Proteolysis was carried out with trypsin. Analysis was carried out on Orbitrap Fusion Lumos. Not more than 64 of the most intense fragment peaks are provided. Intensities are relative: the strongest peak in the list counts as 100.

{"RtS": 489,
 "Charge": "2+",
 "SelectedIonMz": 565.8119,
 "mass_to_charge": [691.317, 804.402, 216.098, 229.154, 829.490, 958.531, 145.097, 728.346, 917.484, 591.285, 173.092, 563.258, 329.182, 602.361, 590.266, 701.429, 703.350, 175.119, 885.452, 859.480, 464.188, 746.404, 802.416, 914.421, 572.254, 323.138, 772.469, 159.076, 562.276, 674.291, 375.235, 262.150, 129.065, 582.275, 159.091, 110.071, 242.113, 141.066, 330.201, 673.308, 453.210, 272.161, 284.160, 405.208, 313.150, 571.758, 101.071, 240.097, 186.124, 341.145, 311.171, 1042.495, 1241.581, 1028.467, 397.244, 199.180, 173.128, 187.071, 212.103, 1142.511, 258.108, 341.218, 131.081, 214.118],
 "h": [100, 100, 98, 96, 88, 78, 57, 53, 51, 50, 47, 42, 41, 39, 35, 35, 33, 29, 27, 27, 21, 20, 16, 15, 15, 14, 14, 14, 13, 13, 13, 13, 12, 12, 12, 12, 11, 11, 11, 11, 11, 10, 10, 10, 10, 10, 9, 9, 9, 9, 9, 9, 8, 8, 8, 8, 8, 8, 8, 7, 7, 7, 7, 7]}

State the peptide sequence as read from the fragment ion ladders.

Neutral precursor mass: 1129.609 Da, from m/z 565.8119 at charge 2+.

The y ladder begins at 19.018 (water plus a proton) and is read from the C-terminus:
y1 175.119: +156.101 = R
y2 262.150: +87.031 = S
y3 375.235: +113.085 = L/I
y5 602.361: +227.126 = possibly A + R, or L/I + N, or Q + V (order not shown)
y6 701.429: +99.068 = V
y7 772.469: +71.040 = A
y8 829.490: +57.021 = G
y9 958.531: +129.041 = E
The last y ion falls 172.09 short of MH+, which corresponds to possibly A + T (order not shown)

Result: [172.09 Da]EGAV[227.126 Da]LSR, incomplete where a mass is shown. L is written for L/I.

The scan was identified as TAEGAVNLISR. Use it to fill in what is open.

The gap of 172.09 is TA, calculated 172.085.
The gap of 227.126 is NL, calculated 227.127.
Calculated mass 1129.609 Da; observed 1129.609 Da.

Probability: 99%
Labelled peaks: {"y1": 175.119, "y2": 262.150, "y3": 375.235, "y5": 602.361, "y6": 701.429, "y7": 772.469, "y8": 829.490, "y9": 958.531, "b2": 173.092, "b4-H2O": 341.145, "a2": 145.097, "internal AEG-H2O": 240.097, "internal AEG": 258.108, "internal NLI": 341.218}